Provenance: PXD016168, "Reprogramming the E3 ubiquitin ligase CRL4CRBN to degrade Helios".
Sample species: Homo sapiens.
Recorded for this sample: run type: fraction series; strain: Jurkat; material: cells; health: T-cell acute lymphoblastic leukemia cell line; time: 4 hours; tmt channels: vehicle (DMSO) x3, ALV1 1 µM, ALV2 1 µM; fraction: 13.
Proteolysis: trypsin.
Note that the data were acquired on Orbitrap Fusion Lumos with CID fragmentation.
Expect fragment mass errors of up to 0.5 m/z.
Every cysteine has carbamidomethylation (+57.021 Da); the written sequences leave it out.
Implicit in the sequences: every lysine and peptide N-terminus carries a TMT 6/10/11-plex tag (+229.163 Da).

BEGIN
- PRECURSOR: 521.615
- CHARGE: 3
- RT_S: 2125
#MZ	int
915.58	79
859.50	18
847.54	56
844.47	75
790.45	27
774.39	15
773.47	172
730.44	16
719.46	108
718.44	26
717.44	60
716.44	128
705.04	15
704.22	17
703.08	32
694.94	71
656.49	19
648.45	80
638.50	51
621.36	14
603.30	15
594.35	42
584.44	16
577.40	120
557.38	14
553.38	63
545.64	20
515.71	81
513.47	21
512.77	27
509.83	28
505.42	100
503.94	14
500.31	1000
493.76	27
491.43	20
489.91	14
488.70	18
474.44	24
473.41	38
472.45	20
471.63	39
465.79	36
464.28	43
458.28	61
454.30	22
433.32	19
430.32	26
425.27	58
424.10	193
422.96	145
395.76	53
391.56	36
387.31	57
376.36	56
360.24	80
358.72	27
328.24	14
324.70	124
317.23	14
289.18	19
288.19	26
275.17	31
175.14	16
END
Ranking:
* SM[Oxidation]IAAAGYQHIR: 0.99
PTMs: oxidation on M2
Elemental formula: C65[13C]4H112N19[15N]O19S
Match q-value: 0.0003
Protein: Target of rapamycin complex subunit LST8 (MLST8, Q9BVC4)
Protein's organism: Homo sapiens
Labelled peaks: {"424.10": "b7++", "773.47": "y6", "422.96": "y7++", "716.44": "y5", "324.70": "b4++", "577.40": "b3", "719.46": "b5", "515.71": "precursor-H2O+++", "360.24": "b5++", "648.45": "b4", "915.58": "y8", "844.47": "y7", "694.94": "b11++", "553.38": "y4", "458.28": "y8++", "717.44": "y5 isotope", "847.54": "b7", "395.76": "b6++", "638.50": "b10++", "464.28": "b2", "790.45": "b6", "358.72": "y5++", "493.76": "y9++", "288.19": "y2", "774.39": "y6 isotope"}